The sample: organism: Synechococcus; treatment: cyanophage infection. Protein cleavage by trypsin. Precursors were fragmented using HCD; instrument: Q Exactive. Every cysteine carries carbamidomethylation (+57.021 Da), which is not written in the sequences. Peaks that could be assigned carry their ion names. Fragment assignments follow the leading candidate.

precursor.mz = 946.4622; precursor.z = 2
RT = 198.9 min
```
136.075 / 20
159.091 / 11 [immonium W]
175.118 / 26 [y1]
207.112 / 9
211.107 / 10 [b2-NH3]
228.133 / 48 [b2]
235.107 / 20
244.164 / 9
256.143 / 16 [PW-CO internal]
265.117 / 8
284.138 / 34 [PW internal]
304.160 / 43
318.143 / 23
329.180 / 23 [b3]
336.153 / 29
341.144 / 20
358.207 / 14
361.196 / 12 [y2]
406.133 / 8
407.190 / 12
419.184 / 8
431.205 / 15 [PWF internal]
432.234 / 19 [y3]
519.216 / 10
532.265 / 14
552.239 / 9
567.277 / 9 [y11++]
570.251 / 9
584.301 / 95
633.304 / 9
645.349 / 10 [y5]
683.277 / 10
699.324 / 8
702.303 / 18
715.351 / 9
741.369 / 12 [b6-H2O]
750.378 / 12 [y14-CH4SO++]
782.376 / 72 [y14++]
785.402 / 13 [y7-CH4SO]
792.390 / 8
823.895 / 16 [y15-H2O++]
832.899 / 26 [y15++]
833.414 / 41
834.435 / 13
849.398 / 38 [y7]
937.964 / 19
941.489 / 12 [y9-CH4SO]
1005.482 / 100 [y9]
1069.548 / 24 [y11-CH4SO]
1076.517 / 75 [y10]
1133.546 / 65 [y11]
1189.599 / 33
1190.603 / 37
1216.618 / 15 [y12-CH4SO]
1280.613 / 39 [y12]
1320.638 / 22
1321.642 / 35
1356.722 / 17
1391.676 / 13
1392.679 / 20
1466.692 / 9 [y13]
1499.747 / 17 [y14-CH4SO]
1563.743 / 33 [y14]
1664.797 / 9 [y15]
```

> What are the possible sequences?
  VQTPWFGAGVGM(ox)NVAWR [0.99]
Probable co-eluting peptide: YATYAMLAGDTSILDER, 2+, precursor 945.45. Ions: b2 235.11, y2 304.16, b3 336.15, y3 419.18, b5 570.25, y11 1189.60, y12 1320.64, y13 1391.68